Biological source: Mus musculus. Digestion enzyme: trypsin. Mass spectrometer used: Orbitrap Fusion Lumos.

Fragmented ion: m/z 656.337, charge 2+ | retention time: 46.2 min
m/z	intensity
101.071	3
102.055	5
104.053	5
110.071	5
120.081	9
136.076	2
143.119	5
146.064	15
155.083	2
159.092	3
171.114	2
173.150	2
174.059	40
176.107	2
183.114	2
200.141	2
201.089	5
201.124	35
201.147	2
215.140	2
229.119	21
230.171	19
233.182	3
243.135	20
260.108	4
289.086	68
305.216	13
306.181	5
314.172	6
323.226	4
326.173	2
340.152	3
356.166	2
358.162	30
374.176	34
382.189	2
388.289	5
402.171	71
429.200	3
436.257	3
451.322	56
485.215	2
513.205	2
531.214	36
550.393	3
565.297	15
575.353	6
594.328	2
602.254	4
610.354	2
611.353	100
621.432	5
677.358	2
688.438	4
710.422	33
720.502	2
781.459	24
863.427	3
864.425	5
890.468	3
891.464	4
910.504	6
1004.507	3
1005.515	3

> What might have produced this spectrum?
#1 (ac)-MDLEAVC(cam)K(tmtpro) [99%]

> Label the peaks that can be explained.
E immonium = 102.055, M immonium = 104.053, internal AV-CO = 143.119, a(1) = 146.064, internal AV = 171.114, b(1) = 174.059, internal EA = 201.089, internal DL-CO = 201.124, internal LE-CO = 215.140, internal DL = 229.119, internal LE = 243.135, internal VC(cam) = 260.108, b(2) = 289.086, cleaved tag = 305.216, internal LEA = 314.172, internal DLE-H2O = 340.152, internal DLE = 358.162, a(3) = 374.176, b(3) = 402.171, internal DLEA = 429.200, y(1) = 451.322, b(4)-H2O = 513.205, b(4) = 531.214, y(2)-NH3 = 594.328, b(5) = 602.254, y(2) = 611.353, y(3) = 710.422, y(4) = 781.459, y(5) = 910.504

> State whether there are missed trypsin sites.
The peptide contains none.